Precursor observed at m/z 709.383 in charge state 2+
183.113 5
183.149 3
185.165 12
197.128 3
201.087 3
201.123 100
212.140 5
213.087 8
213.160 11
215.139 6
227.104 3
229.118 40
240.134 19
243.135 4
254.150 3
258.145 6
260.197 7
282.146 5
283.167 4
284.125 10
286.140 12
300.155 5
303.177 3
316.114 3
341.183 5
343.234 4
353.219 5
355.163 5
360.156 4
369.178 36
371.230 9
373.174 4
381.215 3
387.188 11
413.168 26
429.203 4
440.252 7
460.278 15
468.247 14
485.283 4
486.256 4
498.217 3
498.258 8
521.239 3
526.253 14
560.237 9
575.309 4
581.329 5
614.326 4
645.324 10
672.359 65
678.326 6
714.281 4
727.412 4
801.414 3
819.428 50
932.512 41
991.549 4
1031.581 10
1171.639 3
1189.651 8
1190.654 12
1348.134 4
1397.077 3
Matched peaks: 260.197: y2 +LK, 460.278: y4 +AE, 575.309: y5 +D, 672.359: y6 +P, 819.428: y7 +F, 932.512: y8 +I, 1031.581: y9 +V, 1189.651: y11 +GT, 229.118: b2 +DI, 286.140: b3 +G, 387.188: b4 +T, 486.256: b5 +V, 371.230: y3-H2O, 801.414: y7-H2O, 1171.639: y11-H2O, 369.178: b4-H2O, 468.247: b5-H2O, 581.329: b6-H2O, 201.123: a2, 258.145: a3, 185.165: internal VI-CO, 201.087: internal AE, 213.087: internal PD, 213.160: internal VI, 215.139: internal EL-CO, 243.135: internal EL, 284.125: internal PDA, 316.114: internal DAE, 360.156: internal FPD, 413.168: internal PDAE, 429.203: internal DAEL, 526.253: internal PDAEL
Peptide candidates:
  DIGTVIFPDAELK (confidence 99%)
Cleavages seen: 9 of 12
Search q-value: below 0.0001
Source protein: Cytidylate kinase (cmk, Q8KFN6)
Neutral mass: 1416.751 Da
Order not fixed by the main ion series: D1-I2, A10-E11, L12-K13

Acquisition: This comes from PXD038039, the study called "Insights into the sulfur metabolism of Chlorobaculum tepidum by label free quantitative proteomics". Biological source: Chlorobaculum tepidum TLS. Protease: trypsin. Fragmented using HCD.